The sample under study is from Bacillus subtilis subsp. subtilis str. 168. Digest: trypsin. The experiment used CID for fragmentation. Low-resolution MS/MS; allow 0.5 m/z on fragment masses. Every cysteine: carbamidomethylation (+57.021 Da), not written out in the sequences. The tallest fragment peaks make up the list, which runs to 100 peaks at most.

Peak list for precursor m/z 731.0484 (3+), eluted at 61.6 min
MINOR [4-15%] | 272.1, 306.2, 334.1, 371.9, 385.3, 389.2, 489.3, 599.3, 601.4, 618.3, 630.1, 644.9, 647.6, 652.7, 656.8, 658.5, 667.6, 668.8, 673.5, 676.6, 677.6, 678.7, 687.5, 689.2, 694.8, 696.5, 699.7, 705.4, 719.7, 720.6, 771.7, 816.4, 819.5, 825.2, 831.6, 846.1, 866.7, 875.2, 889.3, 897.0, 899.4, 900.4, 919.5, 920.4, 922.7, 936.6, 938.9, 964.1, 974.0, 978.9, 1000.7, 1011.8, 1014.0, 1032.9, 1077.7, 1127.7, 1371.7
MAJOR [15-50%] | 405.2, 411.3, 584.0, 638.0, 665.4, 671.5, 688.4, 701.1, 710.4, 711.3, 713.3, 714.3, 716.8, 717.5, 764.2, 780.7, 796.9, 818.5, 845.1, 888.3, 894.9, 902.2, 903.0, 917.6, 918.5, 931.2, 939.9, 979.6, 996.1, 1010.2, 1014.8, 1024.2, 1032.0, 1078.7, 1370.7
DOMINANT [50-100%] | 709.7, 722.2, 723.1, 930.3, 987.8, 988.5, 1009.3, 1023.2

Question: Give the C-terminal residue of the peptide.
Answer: K, that is, lysine.

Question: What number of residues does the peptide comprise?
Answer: Residues: 19.

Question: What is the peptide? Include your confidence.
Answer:
1. SLLERGCTPLQDRYIGNAK (confident)

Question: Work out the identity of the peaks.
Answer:
m/z 987.8: b17++
m/z 930.3: b16++
m/z 1023.2: b18++
m/z 688.4: y12++
m/z 902.2: b15++
m/z 917.6: b8+
m/z 638.0: y11++
m/z 1370.7: b12+
m/z 796.9: y14++
m/z 764.2: b13++
m/z 918.5: b8+ isotope
m/z 996.1: y17++
m/z 665.4: y6+
m/z 599.3: b5+
m/z 875.2: y15++
m/z 899.4: b8-H2O+
m/z 1371.7: b12+ isotope
m/z 936.6: y8+
m/z 389.2: y4+
m/z 816.4: b7+
m/z 1127.7: b10+